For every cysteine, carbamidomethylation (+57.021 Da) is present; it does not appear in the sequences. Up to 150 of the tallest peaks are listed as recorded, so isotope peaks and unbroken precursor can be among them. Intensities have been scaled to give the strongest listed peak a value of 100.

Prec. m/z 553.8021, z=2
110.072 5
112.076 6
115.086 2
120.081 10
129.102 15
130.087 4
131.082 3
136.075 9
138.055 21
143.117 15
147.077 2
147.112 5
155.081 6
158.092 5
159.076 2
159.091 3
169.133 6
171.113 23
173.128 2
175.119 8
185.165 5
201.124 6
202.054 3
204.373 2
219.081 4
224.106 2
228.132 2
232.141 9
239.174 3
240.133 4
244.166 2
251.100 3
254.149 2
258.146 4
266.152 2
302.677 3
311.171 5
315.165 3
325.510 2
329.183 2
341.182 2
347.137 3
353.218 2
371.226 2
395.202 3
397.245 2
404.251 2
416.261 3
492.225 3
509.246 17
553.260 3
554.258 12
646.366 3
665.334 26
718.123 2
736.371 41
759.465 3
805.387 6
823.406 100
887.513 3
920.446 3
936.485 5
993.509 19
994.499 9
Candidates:
1. LGLSAK[+27.9949]NYGR (confidence 90%)
PTMs: formylation on K6; Molecular formula: C48H79N15O15; Theoretical neutral mass: 1105.5880 Da; Share of listed intensity explained: 65%; Cleavages seen: 9 of 9; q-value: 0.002; Observed mass: 1105.590 Da; Residues whose order the peaks leave open: none
Fragment assignments:
823.406 → y7
736.371 → y6
665.334 → y5
171.113 → b2
993.509 → y9
509.246 → y4
143.117 → a2
136.075 → imm(Y)
232.141 → y2
175.119 → y1
805.387 → y7-H2O
201.124 → LS internal
936.485 → y8
158.092 → y1-NH3
258.146 → GLS internal
240.133 → GLS-H2O internal
492.225 → y4-NH3
131.082 → SA-CO internal
315.165 → SAK[+27.9949] internal
395.202 → y3
353.218 → b4-H2O
371.226 → b4
173.128 → LS-CO internal
329.183 → GLSA internal
228.132 → AK[+27.9949] internal
159.076 → SA internal

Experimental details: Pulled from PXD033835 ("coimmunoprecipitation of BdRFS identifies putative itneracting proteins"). The origin of the sample is Brachypodium distachyon. Co-IP eluates run briefly on 12.5% SDS-PAGE, excised as single band, reduced, alkylated, in-gel trypsin digested; nanoLC on C18 PepMap 25 cm, 30 min gradient; Q Exactive HF-X top-15 DDA with HCD. Sample conditions: material: leaf; health: healthy; extract: co-immunoprecipitation eluate, in-gel trypsin digest. Digestion: trypsin. Where isotope peaks gave a fragment's charge, it was converted to its singly charged m/z.